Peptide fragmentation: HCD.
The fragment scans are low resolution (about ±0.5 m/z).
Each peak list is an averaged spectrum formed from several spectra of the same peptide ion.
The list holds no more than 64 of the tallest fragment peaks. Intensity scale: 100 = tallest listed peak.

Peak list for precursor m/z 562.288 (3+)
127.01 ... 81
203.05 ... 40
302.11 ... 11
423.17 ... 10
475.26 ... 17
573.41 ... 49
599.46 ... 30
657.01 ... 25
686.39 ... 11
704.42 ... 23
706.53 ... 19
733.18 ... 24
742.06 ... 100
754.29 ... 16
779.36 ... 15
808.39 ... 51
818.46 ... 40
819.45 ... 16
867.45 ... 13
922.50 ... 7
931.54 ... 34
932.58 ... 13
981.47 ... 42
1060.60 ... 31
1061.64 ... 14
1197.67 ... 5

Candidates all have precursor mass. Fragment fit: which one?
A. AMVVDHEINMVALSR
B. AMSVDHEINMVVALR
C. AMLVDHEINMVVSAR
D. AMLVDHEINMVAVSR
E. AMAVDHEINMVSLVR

The answer is E. Tally of matched b and y ions: 3 for A, 2 for B, 2 for C, 2 for D and 14 for E.

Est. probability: 0.99
Peak identities: y13++ (742.06); y5+ (573.41); b9+ (981.47); b2+ (203.05); y7+ (818.46); y8+ (931.54); y9+ (1060.60); y10++ (599.46); y11++ (657.01); y13-H2O++ (733.18); y6+ (704.42); y12++ or b13++ (706.53); y7+ M+1 (819.45); b7+ (754.29); y9+ M+1 (1061.64); b8+ (867.45); y8+ M+1 (932.58); y6-H2O+ (686.39); y10+ (1197.67)